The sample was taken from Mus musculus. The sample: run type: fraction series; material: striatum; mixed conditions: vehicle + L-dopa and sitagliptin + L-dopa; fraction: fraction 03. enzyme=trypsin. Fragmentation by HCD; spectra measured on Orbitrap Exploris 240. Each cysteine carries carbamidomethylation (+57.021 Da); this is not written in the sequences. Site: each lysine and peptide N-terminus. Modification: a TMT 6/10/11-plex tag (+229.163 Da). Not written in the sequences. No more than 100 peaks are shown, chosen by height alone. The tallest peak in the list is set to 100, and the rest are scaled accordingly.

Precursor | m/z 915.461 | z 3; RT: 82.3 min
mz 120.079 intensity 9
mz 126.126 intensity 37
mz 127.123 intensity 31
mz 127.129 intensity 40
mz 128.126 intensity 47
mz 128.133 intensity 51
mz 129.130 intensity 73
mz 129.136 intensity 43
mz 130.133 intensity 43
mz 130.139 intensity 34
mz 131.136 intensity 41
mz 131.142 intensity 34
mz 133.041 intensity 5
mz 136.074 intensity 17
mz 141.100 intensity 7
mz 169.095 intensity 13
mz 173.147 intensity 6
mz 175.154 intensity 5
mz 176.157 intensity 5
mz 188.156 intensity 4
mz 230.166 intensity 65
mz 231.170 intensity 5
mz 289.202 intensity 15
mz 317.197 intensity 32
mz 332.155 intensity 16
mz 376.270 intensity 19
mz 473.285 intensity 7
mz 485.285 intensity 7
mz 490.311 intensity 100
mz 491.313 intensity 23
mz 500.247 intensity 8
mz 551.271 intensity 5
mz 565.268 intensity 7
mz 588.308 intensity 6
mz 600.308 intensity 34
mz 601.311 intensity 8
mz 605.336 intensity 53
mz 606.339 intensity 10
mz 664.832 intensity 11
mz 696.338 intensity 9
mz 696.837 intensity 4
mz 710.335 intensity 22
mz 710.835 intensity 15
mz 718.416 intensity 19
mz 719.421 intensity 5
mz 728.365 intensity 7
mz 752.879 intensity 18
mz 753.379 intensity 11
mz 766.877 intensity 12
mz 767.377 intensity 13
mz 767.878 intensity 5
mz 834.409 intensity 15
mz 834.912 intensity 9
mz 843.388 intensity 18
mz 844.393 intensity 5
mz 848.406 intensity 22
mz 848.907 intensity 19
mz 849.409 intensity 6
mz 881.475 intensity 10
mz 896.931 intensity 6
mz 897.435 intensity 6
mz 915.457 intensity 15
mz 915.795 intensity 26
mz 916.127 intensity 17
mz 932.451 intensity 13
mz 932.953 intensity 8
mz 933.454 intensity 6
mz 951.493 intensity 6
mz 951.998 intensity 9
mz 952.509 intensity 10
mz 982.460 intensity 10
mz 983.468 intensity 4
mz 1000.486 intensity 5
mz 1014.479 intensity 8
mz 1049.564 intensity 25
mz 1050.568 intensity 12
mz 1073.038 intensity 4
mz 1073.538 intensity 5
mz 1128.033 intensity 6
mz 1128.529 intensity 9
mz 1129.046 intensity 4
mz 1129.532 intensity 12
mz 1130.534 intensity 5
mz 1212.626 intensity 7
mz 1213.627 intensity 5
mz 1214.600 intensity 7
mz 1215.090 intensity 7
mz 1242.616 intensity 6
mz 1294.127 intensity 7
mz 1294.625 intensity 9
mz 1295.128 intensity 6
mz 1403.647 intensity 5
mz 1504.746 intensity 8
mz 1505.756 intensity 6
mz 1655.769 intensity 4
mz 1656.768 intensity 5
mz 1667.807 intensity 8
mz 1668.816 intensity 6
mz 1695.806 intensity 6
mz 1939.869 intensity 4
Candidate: SPADQDRFICIYPAYLN(deam)NK - 0.99
Modified residues: deamidation on N17
Calculated monoisotopic mass: 2743.4045 Da
Intensity explained: 88%
Bonds covered: 15 of 18
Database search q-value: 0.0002
Organism: Mus musculus
Peaks accounted for: 376.270: y1+, 490.311: y2+, 605.336: y3+, 718.416: y4+, 881.475: y5+, 1049.564: y7+, 1212.626: y8+, 951.493: y13++, 1073.038: y15++, 1214.600: y18++, 317.197: b1+, 485.285: b3+, 600.308: b4+, 728.365: b5+, 843.388: b6+, 500.247: b7++, 710.335: b10++, 766.877: b11++, 1695.806: b12+, 848.406: b12++, 896.931: b13++, 932.451: b14++, 1128.033: b17++, 473.285: y2-NH3+, 588.308: y3-NH3+, 1000.486: y14-NH3++, 982.460: b7-NH3+, 1129.532: b8-NH3+, 565.268: b8-NH3++, 1242.616: b9-NH3+, 289.202: a1+, 1667.807: a12+, 915.457: p+++, 141.100: int. PA-CO, 169.095: int. PA, 332.155: int. YPA, 120.079: F immonium, 133.041: C(cam) immonium, 136.074: Y immonium, 230.166: tag ion, 126.126: tag reporter, 127.123: tag reporter, 127.129: tag reporter, 128.126: tag reporter, 128.133: tag reporter, 129.130: tag reporter, 129.136: tag reporter, 130.133: tag reporter, 130.139: tag reporter, 131.136: tag reporter, 131.142: tag reporter, 231.170: tag ion iso1, 491.313: y2+ iso1, 601.311: b4+ iso1, 606.339: y3+ iso1, 710.835: b10++ iso1, 719.421: y4+ iso1, 767.377: b11++ iso1, 767.878: b11++ iso2, 844.393: b6+ iso1, 848.907: b12++ iso1, 849.409: b12++ iso2, 897.435: b13++ iso1, 915.795: p+++ iso1, 916.127: p+++ iso2, 932.953: b14++ iso1, 933.454: b14++ iso2, 951.998: y13++ iso1, 983.468: b7-NH3+ iso1, 1050.568: y7+ iso1, 1073.538: y15++ iso1, 1128.529: b17++ iso1, 1130.534: b8-NH3+ iso1, 1213.627: y8+ iso1, 1668.816: a12+ iso1